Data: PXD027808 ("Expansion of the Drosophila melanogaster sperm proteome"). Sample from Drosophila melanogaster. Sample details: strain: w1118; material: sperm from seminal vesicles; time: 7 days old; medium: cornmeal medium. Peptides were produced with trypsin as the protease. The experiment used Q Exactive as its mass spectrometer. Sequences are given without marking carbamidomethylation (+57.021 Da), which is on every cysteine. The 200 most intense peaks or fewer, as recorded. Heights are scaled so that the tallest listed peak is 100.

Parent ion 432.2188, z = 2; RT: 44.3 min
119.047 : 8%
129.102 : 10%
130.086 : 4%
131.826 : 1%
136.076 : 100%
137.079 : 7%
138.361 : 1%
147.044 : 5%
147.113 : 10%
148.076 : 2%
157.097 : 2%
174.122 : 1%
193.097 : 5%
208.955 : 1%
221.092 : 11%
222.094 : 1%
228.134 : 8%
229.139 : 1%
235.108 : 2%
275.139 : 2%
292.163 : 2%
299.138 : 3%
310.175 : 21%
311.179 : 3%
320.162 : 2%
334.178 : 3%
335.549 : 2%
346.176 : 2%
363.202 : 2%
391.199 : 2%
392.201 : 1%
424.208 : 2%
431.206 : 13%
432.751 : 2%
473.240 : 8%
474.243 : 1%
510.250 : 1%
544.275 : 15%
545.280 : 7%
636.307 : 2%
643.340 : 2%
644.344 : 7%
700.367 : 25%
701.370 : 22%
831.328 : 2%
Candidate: YGVAYYK
Probability correct: 0.99
Modified residues: none
Mass error: +0.6 ppm
Cleavages seen: 6 of 6
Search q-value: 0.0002
Protein: MIP05510p (CG12973, Q9VP43)
Location: 565-571
Species: Drosophila melanogaster
Residues the ladder does not order: none
Ions assigned:
136.076 → immonium Y
700.367 → y6
701.370 → y6 13C
310.175 → y2
544.275 → y4
221.092 → b2
129.102 → y1-H2O
147.113 → y1
473.240 → y3
228.134 → int. GVA
545.280 → y4 13C
137.079 → immonium Y 13C
193.097 → a2
130.086 → y1-NH3
334.178 → int. VAY
311.179 → y2 13C
391.199 → b4
320.162 → b3
235.108 → int. AY
643.340 → y5
157.097 → int. GV
363.202 → a4
292.163 → a3
392.201 → b4 13C
474.243 → y3 13C
222.094 → b2 13C
229.139 → int. GVA 13C